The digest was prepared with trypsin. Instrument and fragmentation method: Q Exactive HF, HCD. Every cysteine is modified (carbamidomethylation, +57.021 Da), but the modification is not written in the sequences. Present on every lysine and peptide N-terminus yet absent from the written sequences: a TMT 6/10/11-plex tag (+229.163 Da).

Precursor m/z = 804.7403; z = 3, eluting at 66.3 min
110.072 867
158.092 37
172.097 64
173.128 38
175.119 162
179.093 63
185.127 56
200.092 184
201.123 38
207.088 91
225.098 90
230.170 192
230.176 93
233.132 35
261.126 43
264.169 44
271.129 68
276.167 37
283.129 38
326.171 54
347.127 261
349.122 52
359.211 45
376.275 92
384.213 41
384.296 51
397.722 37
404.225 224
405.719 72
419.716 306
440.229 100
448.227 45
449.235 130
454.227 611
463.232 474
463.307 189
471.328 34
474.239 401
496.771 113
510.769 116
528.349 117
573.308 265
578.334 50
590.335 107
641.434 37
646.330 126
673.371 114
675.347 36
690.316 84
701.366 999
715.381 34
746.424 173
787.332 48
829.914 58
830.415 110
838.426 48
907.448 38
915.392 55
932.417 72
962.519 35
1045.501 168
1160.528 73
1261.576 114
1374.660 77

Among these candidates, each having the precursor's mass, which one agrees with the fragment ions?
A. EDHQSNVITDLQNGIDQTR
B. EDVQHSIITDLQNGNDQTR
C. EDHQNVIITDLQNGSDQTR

Option B.

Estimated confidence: confident
Fragment annotation:
m/z 175.119: y1+
m/z 276.167: y2+
m/z 404.225: y3+
m/z 690.316: y6+
m/z 932.417: y8+
m/z 1045.501: y9+
m/z 1160.528: y10+
m/z 1261.576: y11+
m/z 1374.660: y12+
m/z 359.211: b1+
m/z 474.239: b2+
m/z 573.308: b3+
m/z 701.366: b4+
m/z 838.426: b5+
m/z 419.716: b5++
m/z 463.232: b6++
m/z 158.092: y1-NH3+
m/z 787.332: y7-NH3+
m/z 915.392: y8-NH3+
m/z 907.448: b6-H2O+
m/z 454.227: b6-H2O++
m/z 510.769: b7-H2O++
m/z 675.347: b10-H2O++
m/z 673.371: a4+
m/z 173.128: int(SI-CO)
m/z 201.123: int(SI)
m/z 207.088: int(HS-H2O)
m/z 225.098: int(HS)
m/z 110.072: H immonium
m/z 230.170: whole tag